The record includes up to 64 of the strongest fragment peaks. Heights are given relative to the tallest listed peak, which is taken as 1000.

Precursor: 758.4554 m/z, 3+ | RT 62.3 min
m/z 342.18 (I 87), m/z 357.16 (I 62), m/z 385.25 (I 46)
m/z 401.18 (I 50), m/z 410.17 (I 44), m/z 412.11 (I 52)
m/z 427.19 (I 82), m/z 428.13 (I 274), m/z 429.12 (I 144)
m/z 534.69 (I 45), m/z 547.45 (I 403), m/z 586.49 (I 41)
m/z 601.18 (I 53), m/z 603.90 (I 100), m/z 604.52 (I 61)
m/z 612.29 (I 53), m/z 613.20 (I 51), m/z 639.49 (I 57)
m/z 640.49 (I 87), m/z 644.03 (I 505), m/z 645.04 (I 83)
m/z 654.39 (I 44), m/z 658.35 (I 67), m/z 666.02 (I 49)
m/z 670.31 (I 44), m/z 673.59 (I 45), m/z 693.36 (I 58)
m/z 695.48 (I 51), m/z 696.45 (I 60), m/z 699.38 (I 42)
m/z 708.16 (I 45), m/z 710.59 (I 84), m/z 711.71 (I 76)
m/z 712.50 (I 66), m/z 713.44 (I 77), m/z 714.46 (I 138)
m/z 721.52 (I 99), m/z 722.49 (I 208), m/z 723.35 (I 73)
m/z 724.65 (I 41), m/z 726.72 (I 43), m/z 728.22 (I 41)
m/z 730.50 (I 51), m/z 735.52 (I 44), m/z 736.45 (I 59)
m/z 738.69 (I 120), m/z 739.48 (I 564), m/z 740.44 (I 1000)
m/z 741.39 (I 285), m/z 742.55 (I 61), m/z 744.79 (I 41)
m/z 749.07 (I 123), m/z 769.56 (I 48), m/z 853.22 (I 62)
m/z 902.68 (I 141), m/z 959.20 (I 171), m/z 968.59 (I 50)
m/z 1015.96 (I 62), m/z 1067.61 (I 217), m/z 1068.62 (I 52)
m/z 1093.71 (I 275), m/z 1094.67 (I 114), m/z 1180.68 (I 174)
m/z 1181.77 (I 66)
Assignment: LLGGVTIAQ[+0.9840]GGVLPNIQ[+0.9840]AVLLPK
Match probability: 75%
Neutral mass: 2272.344 Da
Peak identities: {"y3": 357.16, "y10^2": 547.45, "y11^2": 603.90, "b14^2": 639.49, "y6": 640.49, "b7": 654.39, "b15^2": 696.45, "y14^2": 710.59, "y7": 769.56, "b19^2": 902.68, "b20^2": 959.20, "b11": 968.59, "b12": 1067.61, "b12 isotope": 1068.62, "y10": 1093.71, "y10 isotope": 1094.67, "b13": 1180.68, "b13 isotope": 1181.77}

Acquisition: Organism of origin: Homo sapiens. The sample: strain: HEK293T; material: cells; treatment: bait: MALAT1-targeting guide RNA; method: CARPID proximity labelling, LC-MS/MS. Proteolysis was carried out with trypsin. Expect fragment mass errors of up to 0.5 m/z.